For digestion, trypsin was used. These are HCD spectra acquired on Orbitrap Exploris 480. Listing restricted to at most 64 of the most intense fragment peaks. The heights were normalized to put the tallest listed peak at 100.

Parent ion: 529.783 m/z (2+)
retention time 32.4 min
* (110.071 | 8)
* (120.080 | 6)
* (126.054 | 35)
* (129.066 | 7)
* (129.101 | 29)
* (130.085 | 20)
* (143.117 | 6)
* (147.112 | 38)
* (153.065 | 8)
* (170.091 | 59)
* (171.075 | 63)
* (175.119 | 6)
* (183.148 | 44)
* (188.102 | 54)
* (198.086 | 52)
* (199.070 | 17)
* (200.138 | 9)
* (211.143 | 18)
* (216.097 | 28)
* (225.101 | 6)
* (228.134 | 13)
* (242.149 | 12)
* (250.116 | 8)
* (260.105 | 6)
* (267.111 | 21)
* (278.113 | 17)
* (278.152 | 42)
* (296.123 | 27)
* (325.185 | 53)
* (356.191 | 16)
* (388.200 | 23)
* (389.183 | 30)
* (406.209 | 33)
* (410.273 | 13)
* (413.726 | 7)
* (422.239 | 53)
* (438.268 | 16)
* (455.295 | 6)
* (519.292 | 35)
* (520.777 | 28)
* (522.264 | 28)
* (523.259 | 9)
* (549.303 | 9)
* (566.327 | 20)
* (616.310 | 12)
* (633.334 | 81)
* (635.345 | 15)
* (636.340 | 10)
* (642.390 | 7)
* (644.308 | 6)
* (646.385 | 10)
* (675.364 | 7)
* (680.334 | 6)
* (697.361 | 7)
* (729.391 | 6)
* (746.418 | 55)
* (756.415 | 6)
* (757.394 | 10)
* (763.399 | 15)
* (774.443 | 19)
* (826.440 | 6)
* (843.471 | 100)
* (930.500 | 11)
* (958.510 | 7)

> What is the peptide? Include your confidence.
QSPLNIQMK (0.99)

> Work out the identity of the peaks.
y7+ (843.471), y5+ (633.334), y6+ (746.418), a2+ (188.102), y7++ (422.239), int. PLN (325.185), b2-H2O+ (198.086), int. PL-CO (183.148), y2+ (278.152), y1+ (147.112), y4+ (519.292), y3+ (406.209), y3-NH3+ (389.183), y1-H2O+ (129.101), b5-H2O+ (522.264), b2+ (216.097), prec-H2O++ (520.777), b3-NH3+ (296.123), y3-H2O+ (388.200), y1-NH3+ (130.085), int. PLNIQ (566.327), int. PL (211.143), b2-NH3+ (199.070), int. NIQ (356.191), int. PLNI (438.268), b7-H2O+ (763.399), b6-H2O+ (635.345), int. LN (228.134), int. IQ (242.149), y5-NH3+ (616.310), y8+ (930.500), int. LN-CO (200.138), y7-NH3++ (413.726), int. PLNIQM (697.361), y6-NH3+ (729.391), y7-NH3+ (826.440), int. QM (260.105)

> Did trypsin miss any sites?
None were missed.

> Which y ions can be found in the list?
y1, y2, y3, y4, y5, y6, y7 and y8.

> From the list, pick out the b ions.
b2.